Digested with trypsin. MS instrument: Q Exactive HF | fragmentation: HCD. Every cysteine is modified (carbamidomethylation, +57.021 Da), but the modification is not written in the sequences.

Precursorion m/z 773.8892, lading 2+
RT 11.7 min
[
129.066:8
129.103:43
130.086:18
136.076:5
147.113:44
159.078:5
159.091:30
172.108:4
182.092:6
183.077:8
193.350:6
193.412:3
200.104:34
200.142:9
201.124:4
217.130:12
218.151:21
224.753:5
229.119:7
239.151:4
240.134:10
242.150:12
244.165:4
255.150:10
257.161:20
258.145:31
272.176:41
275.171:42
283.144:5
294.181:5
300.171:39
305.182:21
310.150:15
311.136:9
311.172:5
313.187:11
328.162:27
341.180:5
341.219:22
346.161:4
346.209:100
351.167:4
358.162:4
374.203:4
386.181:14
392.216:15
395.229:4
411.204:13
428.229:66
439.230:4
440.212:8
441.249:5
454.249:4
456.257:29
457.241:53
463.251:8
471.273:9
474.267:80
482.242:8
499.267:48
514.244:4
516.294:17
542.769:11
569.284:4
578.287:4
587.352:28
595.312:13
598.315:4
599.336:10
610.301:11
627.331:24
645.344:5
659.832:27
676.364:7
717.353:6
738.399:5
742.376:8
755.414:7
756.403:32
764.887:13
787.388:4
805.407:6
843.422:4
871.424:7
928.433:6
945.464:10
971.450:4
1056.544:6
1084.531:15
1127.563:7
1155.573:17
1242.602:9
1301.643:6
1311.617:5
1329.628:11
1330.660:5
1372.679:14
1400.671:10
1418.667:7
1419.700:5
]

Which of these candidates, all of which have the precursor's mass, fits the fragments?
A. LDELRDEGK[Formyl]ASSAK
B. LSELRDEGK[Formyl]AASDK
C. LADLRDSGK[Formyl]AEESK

The answer is A.

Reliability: high, 90%
Fragment ions:
y1-H2O 129.103
y1-NH3 130.086
y1 147.113
y2-H2O 200.142
a2 201.124
y2 218.151
b2 229.119
y3 305.182
b3 358.162
y4-H2O 374.203
y4 392.216
y5 463.251
b9^2 542.769
b10-H2O^2 569.284
b10^2 578.287
y11^2 595.312
y12^2 659.832
y7 676.364
y13^2 717.353
b6 742.376
parent-H2O^2 764.887
y8-H2O 787.388
y8 805.407
a7 843.422
b7 871.424
b8 928.433
b9 1084.531
b10 1155.573
b11 1242.602
y12-NH3 1301.643
b12-H2O 1311.617
b12 1329.628
a13 1372.679
b13 1400.671